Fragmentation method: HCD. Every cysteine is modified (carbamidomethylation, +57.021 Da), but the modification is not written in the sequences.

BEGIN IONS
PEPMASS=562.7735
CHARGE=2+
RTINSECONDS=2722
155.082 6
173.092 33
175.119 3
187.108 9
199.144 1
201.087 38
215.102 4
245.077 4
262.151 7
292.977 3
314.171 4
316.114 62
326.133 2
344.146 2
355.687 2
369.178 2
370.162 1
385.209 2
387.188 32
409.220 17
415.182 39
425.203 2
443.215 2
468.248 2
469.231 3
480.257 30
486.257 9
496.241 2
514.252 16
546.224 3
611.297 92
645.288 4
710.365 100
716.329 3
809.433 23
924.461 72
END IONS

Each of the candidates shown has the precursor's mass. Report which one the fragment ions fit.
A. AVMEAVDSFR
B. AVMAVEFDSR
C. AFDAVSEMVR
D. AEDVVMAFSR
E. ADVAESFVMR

D (AEDVVMAFSR). Per candidate, the matched b and y ions number 3 for A, 2 for B, 1 for C, 15 for D and 1 for E.

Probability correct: 99%
Explained peaks:
173.092,a2+
175.119,y1+
187.108,internal DV-CO
199.144,internal VV
201.087,b2+
215.102,internal DV
245.077,internal ED
262.151,y2+
314.171,internal DVV
316.114,b3+
326.133,internal EDV-H2O
344.146,internal EDV
355.687,y6++
387.188,a4+
409.220,y3+
415.182,b4+
443.215,internal EDVV
480.257,y4+
486.257,a5+
496.241,b5-H2O+
514.252,b5+
611.297,y5+
645.288,b6+
710.365,y6+
716.329,b7+
809.433,y7+
924.461,y8+